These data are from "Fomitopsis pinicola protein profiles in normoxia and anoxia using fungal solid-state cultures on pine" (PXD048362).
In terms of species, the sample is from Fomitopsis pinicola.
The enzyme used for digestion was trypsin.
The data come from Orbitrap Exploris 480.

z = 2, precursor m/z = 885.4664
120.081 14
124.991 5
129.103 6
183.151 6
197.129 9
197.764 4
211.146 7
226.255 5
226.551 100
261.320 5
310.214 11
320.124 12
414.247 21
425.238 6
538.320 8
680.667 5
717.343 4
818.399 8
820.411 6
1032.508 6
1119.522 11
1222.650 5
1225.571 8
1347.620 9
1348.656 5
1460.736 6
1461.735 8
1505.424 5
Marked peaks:
414.25 y4+
717.34 y7+
818.40 y8+
1032.51 y10+
1119.52 y11+
1347.62 y13+
1460.74 y14+
211.15 b2+
310.21 b3+
538.32 b5+
820.41 y16-NH3++
183.15 a2+
425.24 internal PVID
1461.74 y14+ M+1
Match: IPVIDLSDVTSTDPAAR (very strong, 99%)
Modifications: none
Formula: C76H128N20O28
Theoretical neutral mass: 1768.9207 Da
Mass error: -1.4 ppm
Cleavages seen: 9 of 16
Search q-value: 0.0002